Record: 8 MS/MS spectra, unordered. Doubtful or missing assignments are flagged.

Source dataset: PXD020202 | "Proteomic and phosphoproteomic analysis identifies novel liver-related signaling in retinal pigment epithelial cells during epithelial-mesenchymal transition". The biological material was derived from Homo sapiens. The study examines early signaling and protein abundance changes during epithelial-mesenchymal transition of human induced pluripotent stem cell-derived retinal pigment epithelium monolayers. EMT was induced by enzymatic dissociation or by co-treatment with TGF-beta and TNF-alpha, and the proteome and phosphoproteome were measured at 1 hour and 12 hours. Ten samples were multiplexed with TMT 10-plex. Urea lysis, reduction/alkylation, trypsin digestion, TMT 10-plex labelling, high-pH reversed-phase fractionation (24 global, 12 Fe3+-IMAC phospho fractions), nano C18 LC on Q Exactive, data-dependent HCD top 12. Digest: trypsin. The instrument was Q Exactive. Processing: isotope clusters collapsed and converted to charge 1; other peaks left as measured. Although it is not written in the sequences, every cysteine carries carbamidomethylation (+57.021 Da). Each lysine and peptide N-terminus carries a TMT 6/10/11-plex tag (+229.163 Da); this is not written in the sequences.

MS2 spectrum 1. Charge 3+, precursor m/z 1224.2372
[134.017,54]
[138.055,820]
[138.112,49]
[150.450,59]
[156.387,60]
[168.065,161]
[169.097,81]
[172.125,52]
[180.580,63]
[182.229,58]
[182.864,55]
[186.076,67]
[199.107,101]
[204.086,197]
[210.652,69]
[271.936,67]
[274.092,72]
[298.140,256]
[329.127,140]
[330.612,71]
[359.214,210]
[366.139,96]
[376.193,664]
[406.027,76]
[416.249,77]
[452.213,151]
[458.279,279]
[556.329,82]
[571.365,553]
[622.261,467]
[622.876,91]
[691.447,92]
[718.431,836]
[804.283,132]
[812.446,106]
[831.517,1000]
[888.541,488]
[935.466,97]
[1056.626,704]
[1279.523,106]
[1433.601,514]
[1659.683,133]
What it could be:
1. EVIFLGPAPACPEAWGSPEPGPAESSADMDGSGR	probable
PTMs: only the fixed ones
Explained intensity: 69%
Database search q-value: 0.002
Residues the ladder does not order: P7-A8, P9-S17, P18-E19, P20-G21, P22-D28, M29-D30, G31-R34
Labelled peaks: internal-PA at 169.097 | internal-PEA at 298.140 | internal-PAC at 329.127 | b1 at 359.214 | y4 at 376.193 | internal-PGPAE at 452.213 | b2 at 458.279 | b3 at 571.365 | y6 at 622.261 | b4 at 718.431 | b5 at 831.517 | b6 at 888.541 | b8 at 1056.626 | y13 at 1279.523 | y15 at 1433.601 | y17 at 1659.683

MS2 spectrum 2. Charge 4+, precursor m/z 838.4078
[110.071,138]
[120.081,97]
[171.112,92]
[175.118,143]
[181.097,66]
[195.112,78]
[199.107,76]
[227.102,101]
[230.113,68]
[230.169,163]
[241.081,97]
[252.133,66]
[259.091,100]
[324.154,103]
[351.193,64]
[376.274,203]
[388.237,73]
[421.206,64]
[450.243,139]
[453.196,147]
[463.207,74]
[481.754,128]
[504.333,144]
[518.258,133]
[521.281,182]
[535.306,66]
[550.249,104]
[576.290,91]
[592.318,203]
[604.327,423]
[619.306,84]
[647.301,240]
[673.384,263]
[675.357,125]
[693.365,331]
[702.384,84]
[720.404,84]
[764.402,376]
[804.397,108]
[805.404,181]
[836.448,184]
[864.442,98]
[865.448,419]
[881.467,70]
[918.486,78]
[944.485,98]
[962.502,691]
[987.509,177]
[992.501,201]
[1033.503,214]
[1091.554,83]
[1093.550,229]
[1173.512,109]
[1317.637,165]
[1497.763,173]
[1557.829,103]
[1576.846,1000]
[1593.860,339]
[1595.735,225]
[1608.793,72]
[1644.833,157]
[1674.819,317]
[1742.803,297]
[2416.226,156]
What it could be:
1. SAFS[+79.9663]PYQTPVAHFPPPPEEPTATAAFGAR	secure
PTMs: phosphorylation on S4
Explained intensity: 63%
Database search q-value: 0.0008
Residues the ladder does not order: S1-A2, S4-H12, P17-E19, F26-A28
Labelled peaks: H immonium at 110.071 | F immonium at 120.081 | internal-VA at 171.112 | y1 at 175.118 | internal-TP-H2O at 181.097 | internal-PP at 195.112 | internal-TP at 199.107 | internal-PE at 227.102 | internal-QT at 230.113 | whole tag at 230.169 | internal-EE-H2O at 241.081 | internal-EE at 259.091 | internal-PPE at 324.154 | b2 at 388.237 | internal-PPPE at 421.206 | y4 at 450.243 | internal-PPEE at 453.196 | y10++ at 481.754 | internal-PPPPE at 518.258 | y5 at 521.281 | b3 at 535.306 | internal-PPPEE at 550.249 | y6 at 592.318 | b4-H3PO4 at 604.327 | internal-PPPPEE at 647.301 | y7-H2O at 675.357 | y7 at 693.365 | y8 at 764.402 | b6-H3PO4 at 864.442 | y9 at 865.448 | y10-H2O at 944.485 | y10 at 962.502 | b7-H3PO4 at 992.501 | b8-H3PO4 at 1093.550 | b8-H2O at 1173.512 | y13 at 1317.637 | b12-H3PO4 at 1497.763 | b12 at 1595.735 | y16 at 1608.793 | b13-H3PO4 at 1644.833 | b13 at 1742.803

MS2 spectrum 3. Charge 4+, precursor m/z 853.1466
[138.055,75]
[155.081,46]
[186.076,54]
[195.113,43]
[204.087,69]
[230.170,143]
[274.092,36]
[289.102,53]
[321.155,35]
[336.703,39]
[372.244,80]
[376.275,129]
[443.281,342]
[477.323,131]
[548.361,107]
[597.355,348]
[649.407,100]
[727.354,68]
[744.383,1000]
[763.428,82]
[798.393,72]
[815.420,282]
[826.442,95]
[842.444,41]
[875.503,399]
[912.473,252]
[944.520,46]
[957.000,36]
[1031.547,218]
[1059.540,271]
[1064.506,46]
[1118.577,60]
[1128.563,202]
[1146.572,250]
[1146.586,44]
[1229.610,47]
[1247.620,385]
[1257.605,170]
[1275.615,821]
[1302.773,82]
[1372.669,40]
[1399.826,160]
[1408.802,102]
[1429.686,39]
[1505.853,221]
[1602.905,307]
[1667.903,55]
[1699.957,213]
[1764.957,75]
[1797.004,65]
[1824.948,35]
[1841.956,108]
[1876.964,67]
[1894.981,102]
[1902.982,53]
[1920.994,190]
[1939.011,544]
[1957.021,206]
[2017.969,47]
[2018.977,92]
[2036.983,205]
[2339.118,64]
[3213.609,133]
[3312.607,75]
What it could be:
1. RGEGDAPFSEPGTTS[+79.9663]TQRPSS[+79.9663]PETATK	outside chance
2. RGEGDAPFSEPGTT[+79.9663]STQRPSS[+79.9663]PETATK	outside chance
3. RGEGDAPFSEPGT[+79.9663]TSTQRPSS[+79.9663]PETATK	outside chance
4. RGEGDAPFSEPGTTST[+79.9663]QRPSS[+79.9663]PETATK	outside chance
Labelled peaks for the first candidate: internal-PG at 155.081 | whole tag at 230.170 | y1 at 376.275 | y2 at 477.323 | y3 at 548.361 | y4 at 649.407 | b5-NH3 at 727.354 | b5 at 744.383 | b6-NH3 at 798.393 | b6 at 815.420 | y6 at 875.503 | b7 at 912.473 | y7-H3PO4 at 944.520 | y8-H3PO4 at 1031.547 | b8 at 1059.540 | a9 at 1118.577 | b9-H2O at 1128.563 | b9 at 1146.572 | a10 at 1247.620 | b10-H2O at 1257.605 | b10 at 1275.615 | b11 at 1372.669 | b12 at 1429.686 | y17-H3PO4 at 2036.983

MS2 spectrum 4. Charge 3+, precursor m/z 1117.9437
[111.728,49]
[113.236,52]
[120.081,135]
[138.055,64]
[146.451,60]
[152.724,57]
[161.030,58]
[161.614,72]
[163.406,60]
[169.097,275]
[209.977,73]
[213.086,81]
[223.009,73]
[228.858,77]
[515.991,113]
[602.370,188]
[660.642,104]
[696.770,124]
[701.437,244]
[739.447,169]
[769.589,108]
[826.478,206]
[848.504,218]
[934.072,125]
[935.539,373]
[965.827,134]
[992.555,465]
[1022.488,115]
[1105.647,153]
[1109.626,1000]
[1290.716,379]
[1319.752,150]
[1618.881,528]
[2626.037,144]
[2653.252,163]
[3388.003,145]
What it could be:
1. GLTTVFSGIGQPAFQPDSPLPSVSPALSPVR	probable
PTMs: only the fixed ones
Explained intensity: 70%
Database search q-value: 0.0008
Residues the ladder does not order: G1-T4, G10-Q11, P12-Q15, P16-S18, P19-L20, P21-V23, P25-R31
Labelled peaks: F immonium at 120.081 | internal-PA at 169.097 | internal-PD at 213.086 | b4 at 602.370 | b5 at 701.437 | y7 at 739.447 | y8 at 826.478 | b6 at 848.504 | b7 at 935.539 | b8 at 992.555 | b9 at 1105.647 | y11 at 1109.626 | b11 at 1290.716 | y13 at 1319.752 | y16 at 1618.881

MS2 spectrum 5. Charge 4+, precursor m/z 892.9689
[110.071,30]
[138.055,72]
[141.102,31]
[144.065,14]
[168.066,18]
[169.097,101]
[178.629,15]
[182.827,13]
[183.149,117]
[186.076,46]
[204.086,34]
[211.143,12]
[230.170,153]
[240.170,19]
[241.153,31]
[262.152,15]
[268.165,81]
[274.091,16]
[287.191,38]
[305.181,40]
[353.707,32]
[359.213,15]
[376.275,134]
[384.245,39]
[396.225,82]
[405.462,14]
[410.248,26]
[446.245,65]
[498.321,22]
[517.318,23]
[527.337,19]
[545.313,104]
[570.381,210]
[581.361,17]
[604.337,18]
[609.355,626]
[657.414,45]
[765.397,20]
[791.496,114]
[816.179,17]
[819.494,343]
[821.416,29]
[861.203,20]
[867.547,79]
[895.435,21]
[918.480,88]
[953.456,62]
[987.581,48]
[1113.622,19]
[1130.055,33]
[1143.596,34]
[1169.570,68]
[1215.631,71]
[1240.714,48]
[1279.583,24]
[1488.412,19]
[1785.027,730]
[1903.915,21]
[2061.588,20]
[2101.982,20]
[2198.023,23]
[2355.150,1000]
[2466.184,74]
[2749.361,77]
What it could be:
1. GPPQPLPAVQPSGPINMEETRPEGSYFSK	probable
PTMs: only the fixed ones
Explained intensity: 58%
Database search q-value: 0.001
Residues the ladder does not order: P3-Q4, P5-L6, P7-A8, V9-Q10, P11-I15, M17-E18, E19-R21, P22-S28
Labelled peaks: internal-PA-CO at 141.102 | internal-PA at 169.097 | internal-PL-CO at 183.149 | internal-PL at 211.143 | whole tag at 230.170 | internal-PAV at 268.165 | b1 at 287.191 | y1 at 376.275 | b2 at 384.245 | internal-PAVQ at 396.225 | a4 at 581.361 | b4 at 609.355 | y11++ at 765.397 | a6 at 791.496 | b6 at 819.494 | y13++ at 895.435 | b8 at 987.581 | y8 at 1143.596 | y19-NH3++ at 1169.570 | y14 at 1903.915 | y19 at 2355.150 | y20-NH3 at 2466.184

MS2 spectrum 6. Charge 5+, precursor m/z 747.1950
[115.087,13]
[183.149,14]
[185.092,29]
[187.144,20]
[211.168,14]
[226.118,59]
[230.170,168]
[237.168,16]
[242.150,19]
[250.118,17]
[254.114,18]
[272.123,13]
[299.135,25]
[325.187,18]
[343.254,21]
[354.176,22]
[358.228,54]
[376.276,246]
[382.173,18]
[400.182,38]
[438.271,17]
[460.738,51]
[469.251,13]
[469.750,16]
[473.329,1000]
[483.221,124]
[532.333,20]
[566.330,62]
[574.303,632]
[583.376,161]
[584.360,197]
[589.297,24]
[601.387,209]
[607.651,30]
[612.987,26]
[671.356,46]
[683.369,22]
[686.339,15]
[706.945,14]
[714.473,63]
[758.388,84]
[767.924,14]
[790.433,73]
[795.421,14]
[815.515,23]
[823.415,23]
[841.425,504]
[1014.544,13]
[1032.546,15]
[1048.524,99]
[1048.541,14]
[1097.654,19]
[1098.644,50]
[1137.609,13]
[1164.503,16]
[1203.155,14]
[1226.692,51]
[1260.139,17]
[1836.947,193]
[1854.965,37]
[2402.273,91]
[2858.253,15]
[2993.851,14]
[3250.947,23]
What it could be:
1. QTDPST[+79.9663]PQQESSKPLGGIQPSSQTIQPK	probable
PTMs: phosphorylation on T6
Explained intensity: 78%
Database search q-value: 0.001
Residues the ladder does not order: T2-D3, T6-Q8, Q9-Q23
Labelled peaks: internal-PS at 185.092 | internal-PQ at 226.118 | whole tag at 230.170 | y2++ at 237.168 | internal-IQ at 242.150 | internal-PSS-H2O at 254.114 | internal-PSS at 272.123 | internal-PLGG at 325.187 | internal-PQQ at 354.176 | b1 at 358.228 | y1 at 376.276 | internal-QPSS at 400.182 | internal-PLGGI at 438.271 | y2 at 473.329 | internal-PQQE at 483.221 | internal-SSK at 532.333 | internal-PLGGIQ at 566.330 | b3 at 574.303 | y3-H2O at 583.376 | y3-NH3 at 584.360 | y3 at 601.387 | b4 at 671.356 | y4 at 714.473 | b5 at 758.388 | y5 at 815.515 | b6-H3PO4 at 841.425 | b8 at 1164.503 | b13-H3PO4 at 1854.965

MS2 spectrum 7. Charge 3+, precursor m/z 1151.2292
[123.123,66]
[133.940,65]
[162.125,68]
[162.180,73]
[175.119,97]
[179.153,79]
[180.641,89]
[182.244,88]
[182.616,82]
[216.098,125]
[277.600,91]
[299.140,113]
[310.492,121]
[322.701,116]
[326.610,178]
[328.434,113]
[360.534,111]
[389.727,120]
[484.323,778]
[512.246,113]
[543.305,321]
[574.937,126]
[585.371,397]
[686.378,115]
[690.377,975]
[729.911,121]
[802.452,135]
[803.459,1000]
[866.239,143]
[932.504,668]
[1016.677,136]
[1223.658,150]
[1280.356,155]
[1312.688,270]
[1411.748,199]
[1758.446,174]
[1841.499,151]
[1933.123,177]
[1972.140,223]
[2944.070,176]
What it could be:
1. NQAFIEM[+15.9949]NTEEAANTMVNYYTSVTPVLR	uncertain
2. NQAFIEMNTEEAANTM[+15.9949]VNYYTSVTPVLR	outside chance
Labelled peaks for the first candidate: y1 at 175.119 | internal-NT at 216.098 | y4 at 484.323 | b3 at 543.305 | y5 at 585.371 | b4 at 690.377 | b5 at 803.459 | b6 at 932.504 | y11 at 1312.688 | y12 at 1411.748

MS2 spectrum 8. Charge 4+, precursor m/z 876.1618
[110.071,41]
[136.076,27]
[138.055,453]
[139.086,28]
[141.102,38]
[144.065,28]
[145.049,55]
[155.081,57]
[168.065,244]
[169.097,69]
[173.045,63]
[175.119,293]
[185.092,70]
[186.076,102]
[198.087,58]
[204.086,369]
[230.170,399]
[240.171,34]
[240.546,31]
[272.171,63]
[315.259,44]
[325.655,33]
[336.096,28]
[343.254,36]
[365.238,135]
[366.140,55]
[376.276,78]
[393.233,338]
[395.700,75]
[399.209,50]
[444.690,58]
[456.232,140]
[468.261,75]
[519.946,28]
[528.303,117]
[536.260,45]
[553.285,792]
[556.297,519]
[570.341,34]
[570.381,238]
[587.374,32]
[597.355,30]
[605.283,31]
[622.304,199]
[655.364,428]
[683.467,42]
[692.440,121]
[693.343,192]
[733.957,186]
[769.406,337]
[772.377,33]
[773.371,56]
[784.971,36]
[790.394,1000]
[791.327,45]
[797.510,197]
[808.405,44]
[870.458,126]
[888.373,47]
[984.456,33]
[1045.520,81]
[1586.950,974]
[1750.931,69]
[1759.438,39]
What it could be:
1. YYVNTTTNETTWERPSSSPGIPAS[+79.9663]PGSHR	probable
PTMs: phosphorylation on S24
Explained intensity: 58%
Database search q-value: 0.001
Residues the ladder does not order: T6-I21, A23-S24, S27-H28
Labelled peaks: H immonium at 110.071 | Y immonium at 136.076 | internal-PA-CO at 141.102 | internal-PG at 155.081 | internal-PA at 169.097 | y1 at 175.119 | internal-PS at 185.092 | whole tag at 230.170 | internal-PAS[+79.9663] at 336.096 | a1 at 365.238 | b1 at 393.233 | y8-H3PO4++ at 395.700 | y3 at 399.209 | y8++ at 444.690 | y4 at 456.232 | a2 at 528.303 | y5-NH3 at 536.260 | y5 at 553.285 | b2 at 556.297 | y6-H3PO4 at 622.304 | b3 at 655.364 | y7-H3PO4 at 693.343 | b4 at 769.406 | y8-H3PO4 at 790.394 | y7 at 791.327 | b5 at 870.458 | y8 at 888.373